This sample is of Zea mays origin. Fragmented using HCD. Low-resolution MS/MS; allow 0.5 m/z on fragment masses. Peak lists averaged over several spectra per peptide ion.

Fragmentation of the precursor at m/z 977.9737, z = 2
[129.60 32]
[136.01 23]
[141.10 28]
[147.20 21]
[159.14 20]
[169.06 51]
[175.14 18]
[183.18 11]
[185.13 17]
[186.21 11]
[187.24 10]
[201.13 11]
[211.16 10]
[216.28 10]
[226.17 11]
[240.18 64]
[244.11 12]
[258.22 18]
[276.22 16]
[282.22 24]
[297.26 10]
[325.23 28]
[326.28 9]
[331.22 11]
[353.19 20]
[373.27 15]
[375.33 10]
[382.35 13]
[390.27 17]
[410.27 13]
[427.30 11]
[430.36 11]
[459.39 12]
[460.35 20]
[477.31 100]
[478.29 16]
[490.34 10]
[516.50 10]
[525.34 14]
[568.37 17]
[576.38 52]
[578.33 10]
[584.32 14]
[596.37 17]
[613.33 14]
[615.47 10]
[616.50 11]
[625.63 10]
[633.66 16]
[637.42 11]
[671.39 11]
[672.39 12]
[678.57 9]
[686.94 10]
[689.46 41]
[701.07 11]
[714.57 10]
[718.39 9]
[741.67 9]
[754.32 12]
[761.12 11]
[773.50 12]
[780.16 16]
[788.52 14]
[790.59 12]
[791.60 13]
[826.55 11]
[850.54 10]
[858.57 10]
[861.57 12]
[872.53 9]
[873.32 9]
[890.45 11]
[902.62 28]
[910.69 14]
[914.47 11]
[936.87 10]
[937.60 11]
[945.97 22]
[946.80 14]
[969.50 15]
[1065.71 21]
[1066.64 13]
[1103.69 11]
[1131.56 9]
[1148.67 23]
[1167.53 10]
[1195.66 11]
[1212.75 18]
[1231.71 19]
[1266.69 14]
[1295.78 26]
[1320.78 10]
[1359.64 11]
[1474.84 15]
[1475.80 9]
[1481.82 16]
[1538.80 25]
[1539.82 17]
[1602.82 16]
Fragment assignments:
- 136.01: imm. Y
- 141.10: a2
- 147.20: y1
- 159.14: imm. W
- 169.06: b2
- 240.18: b3
- 258.22: y2-H2O
- 276.22: y2
- 325.23: a4
- 353.19: b4
- 373.27: y3-NH3
- 382.35: a5
- 390.27: y3
- 410.27: b5
- 477.31: y4
- 478.29: y4 isotope
- 568.37: a6
- 576.38: y5
- 578.33: b6-H2O
- 596.37: b6
- 672.39: y6-NH3
- 689.46: y6
- 773.50: y12++
- 788.52: y7
- 858.57: y14++
- 872.53: b8-H2O
- 890.45: b8
- 902.62: y8
- 1065.71: y9
- 1066.64: y9 isotope
- 1167.53: b10
- 1195.66: y10-NH3
- 1212.75: y10
- 1266.69: b11
- 1359.64: y11
- 1602.82: y13
Hits:
1) APALGWM(ox)M(ox)YNVLVSNEK | very strong, 99%
Bond coverage: 15 of 16
Stretches of unproven order: A1-P2